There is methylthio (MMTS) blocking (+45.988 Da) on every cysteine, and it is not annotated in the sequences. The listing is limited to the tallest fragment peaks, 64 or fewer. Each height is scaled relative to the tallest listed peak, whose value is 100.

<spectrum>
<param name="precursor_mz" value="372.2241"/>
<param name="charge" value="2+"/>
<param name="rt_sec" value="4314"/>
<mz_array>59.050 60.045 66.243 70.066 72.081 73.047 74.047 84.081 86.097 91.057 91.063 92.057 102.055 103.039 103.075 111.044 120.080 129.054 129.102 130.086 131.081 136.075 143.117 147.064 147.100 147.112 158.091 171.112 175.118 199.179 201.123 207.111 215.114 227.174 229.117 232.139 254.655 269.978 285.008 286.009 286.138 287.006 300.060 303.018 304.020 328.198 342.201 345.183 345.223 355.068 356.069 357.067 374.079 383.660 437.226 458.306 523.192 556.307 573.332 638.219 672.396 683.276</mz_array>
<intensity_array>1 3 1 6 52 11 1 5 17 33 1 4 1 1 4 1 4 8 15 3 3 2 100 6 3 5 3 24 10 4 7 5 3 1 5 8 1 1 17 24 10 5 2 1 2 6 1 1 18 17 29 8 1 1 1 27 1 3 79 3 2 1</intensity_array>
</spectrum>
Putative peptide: AVDILGR
Confidence in the match: 99%
Mods: none | Formula: C32H58N10O10 | Calculated mass: 742.4337 Da | Backbone bonds with an ion: 6 of 6 | Protein: E4 ubiquitin-protein ligase UFD2 (UFD2, P54860) | Protein positions: 838-844 | Measured neutral mass: 742.434 Da | Order not fixed by the main ion series: none
Annotation:
72.081  imm. V
86.097  imm. L/I
143.117  a2
158.091  y1-NH3
171.112  b2
175.118  y1
199.179  int(IL-CO)
201.123  int(DI-CO)
215.114  y2-NH3
227.174  int(IL)
229.117  int(DI)
232.139  y2
286.138  b3
328.198  y3-NH3
342.201  int(DIL)
345.223  y3
458.306  y4
556.307  y5-NH3
573.332  y5
672.396  y6

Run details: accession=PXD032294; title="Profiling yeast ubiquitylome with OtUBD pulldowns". Sampled organism(s): Saccharomyces cerevisiae. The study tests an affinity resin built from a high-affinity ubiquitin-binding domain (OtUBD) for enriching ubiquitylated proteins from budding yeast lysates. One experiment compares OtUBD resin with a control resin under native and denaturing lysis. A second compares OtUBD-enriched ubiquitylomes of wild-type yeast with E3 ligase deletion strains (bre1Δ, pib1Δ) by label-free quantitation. The sample: material: whole cell lysate, affinity pulldown eluate; medium: YPD; time: mid-exponential phase. Protease used: trypsin. Note that the instrument was Q Exactive.